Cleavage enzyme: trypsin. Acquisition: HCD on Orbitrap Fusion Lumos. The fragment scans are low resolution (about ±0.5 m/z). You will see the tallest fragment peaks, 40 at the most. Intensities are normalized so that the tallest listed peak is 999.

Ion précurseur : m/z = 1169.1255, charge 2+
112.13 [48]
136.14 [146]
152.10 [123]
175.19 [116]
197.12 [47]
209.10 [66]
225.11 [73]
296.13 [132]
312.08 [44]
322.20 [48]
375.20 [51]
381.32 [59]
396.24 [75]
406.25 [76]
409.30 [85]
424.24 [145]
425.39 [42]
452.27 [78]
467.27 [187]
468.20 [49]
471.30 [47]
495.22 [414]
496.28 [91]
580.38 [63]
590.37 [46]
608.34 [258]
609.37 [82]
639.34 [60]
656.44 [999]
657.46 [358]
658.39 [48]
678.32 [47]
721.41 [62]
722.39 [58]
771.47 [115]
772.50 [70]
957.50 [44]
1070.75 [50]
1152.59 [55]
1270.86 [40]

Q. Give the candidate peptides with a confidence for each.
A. AQSHAILTSSATVLADDPALTVR
Certainty: confident

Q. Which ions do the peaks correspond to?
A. [(175.19, "y1"), (375.20, "y3"), (396.24, "a4"), (406.25, "b4-H2O"), (424.24, "b4"), (425.39, "b4 M+1"), (467.27, "a5"), (471.30, "y4-NH3"), (495.22, "b5"), (496.28, "b5 M+1"), (580.38, "a6"), (590.37, "b6-H2O"), (608.34, "b6"), (609.37, "b6 M+1"), (639.34, "y6-NH3"), (656.44, "y6"), (657.46, "y6 M+1"), (721.41, "b7"), (771.47, "y7"), (772.50, "y7 M+1"), (957.50, "y9"), (1070.75, "y10"), (1152.59, "y11-NH3"), (1270.86, "y12")]

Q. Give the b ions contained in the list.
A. b4, b5, b6 and b7.

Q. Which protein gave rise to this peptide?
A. Riboflavin biosynthesis protein RibD (ribD, P25539), residues 185 to 207.

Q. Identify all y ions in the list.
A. y1, y3, y6, y7, y9, y10 and y12.